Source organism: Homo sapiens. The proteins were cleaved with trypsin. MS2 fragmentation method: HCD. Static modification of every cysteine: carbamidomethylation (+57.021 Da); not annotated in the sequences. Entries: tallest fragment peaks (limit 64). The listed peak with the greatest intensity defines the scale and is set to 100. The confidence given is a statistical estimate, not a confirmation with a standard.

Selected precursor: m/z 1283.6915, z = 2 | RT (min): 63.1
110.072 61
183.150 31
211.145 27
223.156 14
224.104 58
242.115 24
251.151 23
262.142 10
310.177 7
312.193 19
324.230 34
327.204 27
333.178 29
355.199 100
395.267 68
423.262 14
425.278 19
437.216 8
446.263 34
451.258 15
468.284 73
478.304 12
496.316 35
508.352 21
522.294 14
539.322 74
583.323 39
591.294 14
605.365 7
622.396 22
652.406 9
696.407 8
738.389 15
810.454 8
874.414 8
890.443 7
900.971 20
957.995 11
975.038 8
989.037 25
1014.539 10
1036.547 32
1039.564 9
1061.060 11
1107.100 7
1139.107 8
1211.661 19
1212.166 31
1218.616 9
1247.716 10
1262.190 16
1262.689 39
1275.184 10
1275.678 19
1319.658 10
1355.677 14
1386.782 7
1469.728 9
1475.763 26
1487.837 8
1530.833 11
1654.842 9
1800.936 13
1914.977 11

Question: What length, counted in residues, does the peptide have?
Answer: Peptide length = 23 residues.

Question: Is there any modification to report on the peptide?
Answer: Yes, the peptide bears carbamylation on the N-terminus.

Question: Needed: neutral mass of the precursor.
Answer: M = (m/z − 1.00728) × 2 = 2565.368 Da.

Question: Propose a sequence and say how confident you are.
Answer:
1. (+43.01)-TPILAINPIDRPGEPENLHIADK 0.99

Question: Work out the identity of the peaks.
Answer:
immonium H: 110.072
internal PI-CO: 183.150
internal PI: 211.145
internal LH-CO: 223.156
b2-H2O: 224.104
b2: 242.115
internal LH: 251.151
y2: 262.142
internal PIL: 324.230
a3: 327.204
y3: 333.178
b3: 355.199
internal PILA: 395.267
internal HIAD: 437.216
y4: 446.263
b4: 468.284
internal PILAI: 508.352
b5: 539.322
y5: 583.323
internal PENLH: 591.294
internal PILAIN: 622.396
b6: 652.406
y6: 696.407
y13++: 738.389
y7: 810.454
y16++: 900.971
y17++: 957.995
y18++: 1014.539
y9: 1036.547
b19++: 1061.060
y22++: 1211.661
y22++ 13C: 1212.166
b11: 1247.716
p-NH3++: 1275.184
p-NH3++ 13C: 1275.678
y12: 1319.658
y13: 1475.763
b14: 1530.833
y16: 1800.936
y17: 1914.977

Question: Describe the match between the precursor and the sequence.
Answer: Theory gives m/z 1283.6848; the error is then +5.2 ppm.

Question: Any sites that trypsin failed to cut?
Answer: There are none.

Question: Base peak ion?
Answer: m/z 355.199 is due to b3, that is, the first 3 residues (TPI), charge 1+.